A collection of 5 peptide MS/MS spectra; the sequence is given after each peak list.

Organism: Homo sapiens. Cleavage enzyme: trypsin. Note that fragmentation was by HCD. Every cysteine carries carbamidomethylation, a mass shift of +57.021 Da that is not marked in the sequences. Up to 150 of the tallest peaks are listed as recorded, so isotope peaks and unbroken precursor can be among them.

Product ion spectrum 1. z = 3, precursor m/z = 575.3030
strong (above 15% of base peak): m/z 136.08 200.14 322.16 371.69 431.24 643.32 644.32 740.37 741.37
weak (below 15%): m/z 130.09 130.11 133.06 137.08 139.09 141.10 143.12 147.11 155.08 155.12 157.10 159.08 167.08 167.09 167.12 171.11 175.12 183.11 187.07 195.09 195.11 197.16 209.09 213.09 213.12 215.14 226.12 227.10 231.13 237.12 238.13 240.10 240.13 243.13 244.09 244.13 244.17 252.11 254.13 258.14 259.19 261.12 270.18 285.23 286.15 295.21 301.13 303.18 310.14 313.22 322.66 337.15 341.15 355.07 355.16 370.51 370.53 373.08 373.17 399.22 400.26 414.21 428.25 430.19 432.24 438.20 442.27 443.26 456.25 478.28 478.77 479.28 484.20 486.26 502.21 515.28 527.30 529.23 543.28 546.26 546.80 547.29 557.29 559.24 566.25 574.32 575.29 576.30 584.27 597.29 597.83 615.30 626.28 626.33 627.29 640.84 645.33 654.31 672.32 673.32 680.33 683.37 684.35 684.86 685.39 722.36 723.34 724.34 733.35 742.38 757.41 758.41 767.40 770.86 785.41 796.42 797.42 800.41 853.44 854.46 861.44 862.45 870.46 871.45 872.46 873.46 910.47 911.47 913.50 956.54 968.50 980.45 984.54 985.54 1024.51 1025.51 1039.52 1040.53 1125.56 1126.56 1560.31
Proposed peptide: AKIQ[Deamidated]DKEGIPPDQQR [very strong, 99%]
Modifications: deamidation on Q4 | Error: -1.7 ppm
Explained peaks:
y6+ 740.37
y5+ 643.32
y6+ isotope 741.37
y5+ isotope 644.32
y3+ 431.24
y5++ 322.16
b2+ 200.14
y1+ 175.12
y4+ 546.26
int. DK 244.13
y8+ 910.47
b8+ 871.45
b9+ 984.54
y6-NH3+ 723.34
y6+ 2nd isotope 742.38
b3+ 313.22
int. GI-CO 143.12
y9+ 1039.52
b3-H2O+ 295.21
b2-NH3+ 183.11
a9+ 956.54
y5+ 2nd isotope 645.33
y5++ isotope 322.66
b8+ isotope 872.46
b7-H2O+ 796.42
y5-NH3+ 626.28
int. KE-H2O 240.13
b4+ 442.27
y2+ 303.18
b5+ 557.29
y6-NH3+ isotope 724.34
y6-H2O+ 722.36
y3+ isotope 432.24
int. KE 258.14
int. GI 171.11
y8+ isotope 911.47
int. IQ[Deamidated]-CO 215.14
b9+ isotope 985.54
int. PDQ 341.15
int. DKEG 430.19
int. KEGI 428.25
int. Q[Deamidated]DK 373.17
y2-NH3+ 286.15
int. PD 213.09
y9+ isotope 1040.53
int. PP 195.11
int. PPD 310.14
int. IQ[Deamidated] 243.13
int. KIQ[Deamidated]D 486.26
int. Q[Deamidated]DKE 502.21
int. PPDQQ 566.25
b4-NH3++ 213.12
int. EG-CO 159.08
y4-NH3+ 529.23
y3-NH3+ 414.21
b6+ 685.39
int. PPDQ 438.20
y5-NH3+ isotope 627.29
int. PP-CO 167.12
b8+ 2nd isotope 873.46
int. EG 187.07
b7-H2O+ isotope 797.42
int. DQ 244.09
a3+ 285.23

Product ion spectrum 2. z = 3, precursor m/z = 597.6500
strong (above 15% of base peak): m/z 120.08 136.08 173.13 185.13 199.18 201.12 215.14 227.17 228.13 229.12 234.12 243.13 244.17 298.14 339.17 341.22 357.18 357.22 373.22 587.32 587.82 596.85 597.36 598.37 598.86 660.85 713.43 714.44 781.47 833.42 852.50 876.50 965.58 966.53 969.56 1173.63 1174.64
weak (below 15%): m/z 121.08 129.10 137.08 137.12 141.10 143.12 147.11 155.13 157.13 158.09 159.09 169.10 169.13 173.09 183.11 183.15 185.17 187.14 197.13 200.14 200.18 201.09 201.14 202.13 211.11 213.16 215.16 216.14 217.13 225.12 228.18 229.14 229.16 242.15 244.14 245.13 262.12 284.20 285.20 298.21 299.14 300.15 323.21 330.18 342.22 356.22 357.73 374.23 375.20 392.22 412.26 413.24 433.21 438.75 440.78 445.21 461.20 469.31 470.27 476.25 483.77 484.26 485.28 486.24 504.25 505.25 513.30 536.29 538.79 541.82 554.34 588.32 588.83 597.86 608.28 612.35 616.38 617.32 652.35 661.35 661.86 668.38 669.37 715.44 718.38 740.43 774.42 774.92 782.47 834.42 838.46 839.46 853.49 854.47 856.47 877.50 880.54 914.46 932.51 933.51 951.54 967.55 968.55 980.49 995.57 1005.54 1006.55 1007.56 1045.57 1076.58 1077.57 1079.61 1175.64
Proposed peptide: IEINFPAEYPFKPPK picked at isotope +1 [strong, 85%] / IEIN[Deamidated]FPAEYPFKPPK [very weak, 5%]
Either deamidation, or the instrument picked a heavier isotope.
Modifications: none
Explained peaks (first sequence):
y3+ 341.22
a2+ 215.14
b2+ 243.13
y10++ 587.32
y6+ 713.43
Imm-Y 136.08
int. IN 228.13
y10+ 1173.63
y10++ isotope 587.82
Imm-F 120.08
y10+ isotope 1174.64
int. PFK 373.22
int. PAE 298.14
int. NF-CO 234.12
y6+ isotope 714.44
y11++ 660.85
y2+ 244.17
y7+ 876.50
int. EIN-H2O 339.17
y6++ 357.22
int. EIN 357.18
int. PAEY 461.20
int. INF 375.20
y1-H2O+ 129.10
int. PA 169.10
y11++ isotope 661.35
y3+ isotope 342.22
y4+ 469.31
y3-H2O+ 323.21
b5+ 617.32
y7+ isotope 877.50
y9+ 1076.58
y10++ 2nd isotope 588.32
int. FP 245.13
b2+ isotope 244.14
int. PA-CO 141.10
y10+ 2nd isotope 1175.64
y1+ 147.11
int. EINF 504.25
y8+ 1005.54
b2-H2O+ 225.12
int. NF 262.12
y5+ 616.38
int. PFK isotope 374.23
a2+ isotope 216.14
int. YPFK 536.29
int. FP-CO 217.13
b4+ 470.27
y6+ 2nd isotope 715.44
y7++ 438.75
int. IN-CO 200.14
int. PAE isotope 299.14
y6++ isotope 357.73
y13++ 774.42
int. IN isotope 229.14
int. FPAE 445.21
int. AE-CO 173.09
y13++ isotope 774.92
int. EINF isotope 505.25
Imm-F isotope 121.08
y9++ 538.79
b3+ 356.22
b8+ 914.46
Imm-Y isotope 137.08
int. AE 201.09

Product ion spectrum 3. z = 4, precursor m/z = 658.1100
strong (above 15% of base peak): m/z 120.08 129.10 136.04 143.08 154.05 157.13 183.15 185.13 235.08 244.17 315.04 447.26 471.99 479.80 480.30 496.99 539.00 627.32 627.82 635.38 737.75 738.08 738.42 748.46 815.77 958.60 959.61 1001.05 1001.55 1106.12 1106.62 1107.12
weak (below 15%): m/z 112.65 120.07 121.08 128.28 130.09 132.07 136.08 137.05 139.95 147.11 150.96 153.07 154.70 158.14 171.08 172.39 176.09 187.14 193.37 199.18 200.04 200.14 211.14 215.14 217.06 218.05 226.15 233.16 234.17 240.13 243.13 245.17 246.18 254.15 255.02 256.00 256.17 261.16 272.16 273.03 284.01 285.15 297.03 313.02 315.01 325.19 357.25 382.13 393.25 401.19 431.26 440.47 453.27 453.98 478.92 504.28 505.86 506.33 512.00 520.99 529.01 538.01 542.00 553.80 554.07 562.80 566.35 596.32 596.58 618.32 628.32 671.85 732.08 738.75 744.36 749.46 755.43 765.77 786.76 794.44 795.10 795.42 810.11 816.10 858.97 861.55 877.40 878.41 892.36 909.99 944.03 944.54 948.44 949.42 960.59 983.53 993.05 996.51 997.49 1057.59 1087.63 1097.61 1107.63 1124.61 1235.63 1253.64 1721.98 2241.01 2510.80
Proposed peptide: ALSM[Oxidation]PLNGLKEEDKEPLIELFVK [very strong, 99%]
Modifications: oxidation on M4 | Error: +0.9 ppm
Explained peaks:
y19+++ 737.75
a2+ 157.13
y8+ 958.60
y19++ 1106.12
b11-CH4SO+ 1106.62
y19+++ isotope 738.08
y19+++ 2nd isotope 738.42
y8++ 479.80
b2+ 185.13
a3+ 244.17
int. SM[Oxidation] 235.08
Imm-F 120.08
y8+ isotope 959.61
y1-H2O+ 129.10
y8++ isotope 480.30
y6+ 748.46
int. PL-CO 183.15
y17++ 1001.05
y17++ isotope 1001.55
y21+++ 815.77
y5+ 635.38
y1+ 147.11
y9+ 1087.63
y4+ 506.33
b11-CH4SO+ isotope 1107.63
int. PL 211.14
int. LF-CO 233.16
y19+++ 3rd isotope 738.75
y21+++ isotope 816.10
y14++ 858.97
y7+ 861.55
int. PLIEL 566.35
y16++ isotope 944.54
y18++ 1057.59
y1-NH3+ 130.09
b21+++ 795.42
int. PLN 325.19
b3+ 272.16
y19-NH3++ 1097.61
b3-H2O+ 254.15
y3+ 393.25
b4-H2O+ 401.19
y6+ isotope 749.46
y20+++ 786.76
int. SM[Oxidation]-H2O 217.06
int. IE 243.13
y16++ 944.03
a3+ isotope 245.17
int. LF 261.16
y2+ 246.18
a2+ isotope 158.14
int. EPLI 453.27
int. IE-CO 215.14
int. LNG 285.15
int. LF-CO isotope 234.17
Imm-F isotope 121.08

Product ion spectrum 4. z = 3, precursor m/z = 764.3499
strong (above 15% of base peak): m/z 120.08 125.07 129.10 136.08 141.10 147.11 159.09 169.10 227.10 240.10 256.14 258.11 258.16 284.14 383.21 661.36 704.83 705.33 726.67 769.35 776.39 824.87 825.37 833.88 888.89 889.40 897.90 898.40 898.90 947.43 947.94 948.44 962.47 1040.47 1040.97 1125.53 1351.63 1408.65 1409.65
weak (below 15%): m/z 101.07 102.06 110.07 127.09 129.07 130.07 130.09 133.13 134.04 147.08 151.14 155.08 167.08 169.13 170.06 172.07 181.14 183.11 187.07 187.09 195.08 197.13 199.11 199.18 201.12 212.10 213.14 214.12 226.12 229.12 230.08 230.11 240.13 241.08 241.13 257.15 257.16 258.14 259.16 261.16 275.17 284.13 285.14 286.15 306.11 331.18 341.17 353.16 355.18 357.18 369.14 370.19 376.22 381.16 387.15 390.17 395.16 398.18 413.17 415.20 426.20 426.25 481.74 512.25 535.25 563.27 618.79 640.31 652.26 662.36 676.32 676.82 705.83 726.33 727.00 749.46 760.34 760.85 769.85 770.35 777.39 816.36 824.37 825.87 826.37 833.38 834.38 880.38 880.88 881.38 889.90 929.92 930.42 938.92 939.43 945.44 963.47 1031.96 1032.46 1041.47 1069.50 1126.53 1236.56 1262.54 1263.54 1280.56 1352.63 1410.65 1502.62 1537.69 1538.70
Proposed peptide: [Carbamyl]-APWVEQEGPEYWDRETQK [very strong, 99%]
Modifications: carbamylation on the N-terminus | Error: -0.5 ppm
Explained peaks:
int. PW 284.14
int. PW-CO 256.14
Imm-W 159.09
y15++ 947.43
y15++ isotope 947.94
y14++ 897.90
y14++ isotope 898.40
y11++ 704.83
y15++ 2nd isotope 948.44
y16++ isotope 1040.97
y11+ 1408.65
int. PWV 383.21
y5+ 661.36
y11++ isotope 705.33
y1-H2O+ 129.10
int. WV-CO 258.16
y16++ 1040.47
y7+ 962.47
y13-NH3++ 824.87
Imm-Y 136.08
y8+ 1125.53
int. EQ-H2O 240.10
y13-NH3++ isotope 825.37
y14-H2O++ 888.89
y12++ 769.35
y17+++ isotope 726.67
y14-H2O++ isotope 889.40
y1+ 147.11
y10+ 1351.63
int. EQ 258.11
y13++ isotope 833.88
y11+ isotope 1409.65
int. PE 227.10
y6+ 776.39
y14++ 2nd isotope 898.90
Imm-Q 101.07
y7+ isotope 963.47
y16++ 2nd isotope 1041.47
y1-NH3+ 130.09
y10+ isotope 1352.63
b2+ 212.10
y12++ isotope 769.85
y17+++ 2nd isotope 727.00
y2-NH3+ 258.14
y14-H2O++ 2nd isotope 889.90
y8+ isotope 1126.53
Imm-E 102.06
int. EGP 284.13
int. PW isotope 285.14
y10++ 676.32
int. VE-CO 201.12
y13-H2O++ 824.37
int. PWVE 512.25
y3+ 376.22
int. VE 229.12
y13++ 2nd isotope 834.38
y13-NH3++ 2nd isotope 825.87
y12+ 1537.69
y13++ 833.38
y5++ 331.18
y10++ isotope 676.82
y8++ 563.27
y2+ 275.17
y7-NH3+ 945.44
int. PW-CO isotope 257.15
y12-H2O++ 760.34
y17+++ 726.33
y12-H2O++ isotope 760.85
y11++ 2nd isotope 705.83
int. GP 155.08
y15-NH3++ 938.92
int. WV 286.15
int. TQ 230.11
int. VEQ 357.18
y12+ isotope 1538.70
y2-H2O+ 257.16
y11+ 2nd isotope 1410.65
y5+ isotope 662.36
int. PE-CO 199.11
y16-NH3++ isotope 1032.46
y15-NH3++ isotope 939.43
int. WVE 415.20
int. EQE-H2O 369.14
int. GP-CO 127.09
y6+ isotope 777.39
y13-NH3++ 3rd isotope 826.37
int. PWVEQ 640.31
int. PEY 390.17
y12++ 2nd isotope 770.35
y16-NH3++ 1031.96
a3+ 370.19
int. EQE 387.15
y9-H2O++ 618.79
b3+ 398.18
int. EGPE 413.17
y7++ 481.74
int. WV-CO isotope 259.16
y9-H2O+ 1236.56
int. EG 187.07

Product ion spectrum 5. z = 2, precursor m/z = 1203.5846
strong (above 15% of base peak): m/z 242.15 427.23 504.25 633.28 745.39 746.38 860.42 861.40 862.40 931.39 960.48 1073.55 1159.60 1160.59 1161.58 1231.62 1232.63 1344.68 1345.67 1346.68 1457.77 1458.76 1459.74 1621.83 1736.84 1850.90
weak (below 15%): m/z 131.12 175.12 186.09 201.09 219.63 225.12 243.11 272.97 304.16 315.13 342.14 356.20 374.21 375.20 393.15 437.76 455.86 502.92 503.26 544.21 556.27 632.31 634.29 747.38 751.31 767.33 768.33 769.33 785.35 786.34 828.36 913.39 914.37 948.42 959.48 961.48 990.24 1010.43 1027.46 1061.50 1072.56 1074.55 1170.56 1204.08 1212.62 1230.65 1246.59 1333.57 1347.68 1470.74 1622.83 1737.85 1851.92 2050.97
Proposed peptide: LQNAENDYINASLVDIEEAQ[Deamidated]R [very strong, 99%]
Modifications: deamidation on Q20 | Error: +8.3 ppm
Explained peaks:
y12+ 1345.67
y7+ 861.40
y10+ 1160.59
y12+ isotope 1346.68
y13+ 1458.76
y8+ 960.48
y6+ 746.38
y15-NH3++ 860.42
y5+ 633.28
b2+ 242.15
y11+ 1231.62
y14+ 1621.83
y16+ 1850.90
y4+ 504.25
y9+ 1073.55
y7+ isotope 862.40
b4+ 427.23
b8-NH3+ 931.39
y15+ 1736.84
y11+ isotope 1232.63
b8+ 948.42
b7+ 785.35
y8+ isotope 961.48
y9+ isotope 1074.55
y15+ isotope 1737.85
b3+ 356.20
y14+ isotope 1622.83
y16+ isotope 1851.92
b5+ 556.27
y1+ 175.12
int. NAE 315.13
int. NA 186.09
b7-NH3+ 768.33
y12+ 2nd isotope 1347.68
y18+ 2050.97
b2-NH3+ 225.12
y6+ isotope 747.38
b11+ 1246.59
b7+ isotope 786.34
y3+ 375.20
b9+ 1061.50
b7-H2O+ 767.33
b7-NH3+ isotope 769.33
y2+ 304.16
int. AE 201.09
y5+ isotope 634.29
int. NDY 393.15
int. QN 243.11